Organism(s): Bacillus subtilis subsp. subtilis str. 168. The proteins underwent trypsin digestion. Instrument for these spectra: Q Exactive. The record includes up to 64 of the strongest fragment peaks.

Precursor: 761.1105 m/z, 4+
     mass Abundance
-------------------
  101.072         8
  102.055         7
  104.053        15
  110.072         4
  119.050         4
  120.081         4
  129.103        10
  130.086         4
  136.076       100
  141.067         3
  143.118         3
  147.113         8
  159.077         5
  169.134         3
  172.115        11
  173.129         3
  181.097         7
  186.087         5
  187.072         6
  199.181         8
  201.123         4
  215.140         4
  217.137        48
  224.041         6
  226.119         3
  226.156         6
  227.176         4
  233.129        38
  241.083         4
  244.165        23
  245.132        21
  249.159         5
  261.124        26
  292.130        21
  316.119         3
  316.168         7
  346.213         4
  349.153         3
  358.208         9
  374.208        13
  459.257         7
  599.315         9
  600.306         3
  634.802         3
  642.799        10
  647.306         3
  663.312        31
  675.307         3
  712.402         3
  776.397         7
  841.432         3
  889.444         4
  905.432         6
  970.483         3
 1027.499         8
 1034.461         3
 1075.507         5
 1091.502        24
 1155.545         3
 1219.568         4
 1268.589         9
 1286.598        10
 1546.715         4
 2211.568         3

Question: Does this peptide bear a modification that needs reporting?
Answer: Yes, it is modified: oxidation on M23.

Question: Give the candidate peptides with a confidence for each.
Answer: {"MLATAIHMMQGTPYIYQGEELGM[+15.9949]TNPK": "99%"}

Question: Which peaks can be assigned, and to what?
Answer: y1+ = 147.113, y2+ = 244.165, y3+ = 358.208, y4+ = 459.257, y6+ = 663.312, y7+ = 776.397, y8+ = 905.432, y10+ = 1091.502, y11+ = 1219.568, b2+ = 245.132, b3+ = 316.168, b12+ = 1286.598, b14+ = 1546.715, y1-H2O+ = 129.103, y1-NH3+ = 130.086, y2-H2O+ = 226.156, y6-CH4SO+ = 599.315, y7-CH4SO+ = 712.402, y9-CH4SO+ = 970.483, y10-CH4SO+ = 1027.499, b12-H2O+ = 1268.589, b12-H2O++ = 634.802, a2+ = 217.137, internal GT-H2O = 141.067, internal GT = 159.077, internal QG = 186.087, internal GE = 187.072, internal PY-CO = 233.129, internal PY = 261.124, internal YQ = 292.130, internal YQG = 349.153, internal PYI = 374.208, imm Q = 101.072, imm E = 102.055, imm M = 104.053, imm H = 110.072, imm Y = 136.076

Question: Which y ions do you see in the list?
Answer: y1, y2, y3, y4, y6, y7, y8, y10 and y11.

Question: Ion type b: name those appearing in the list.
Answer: b2, b3, b12 and b14.

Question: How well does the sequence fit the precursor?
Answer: The mass error is -1.2 ppm, as the calculated m/z is 761.1114.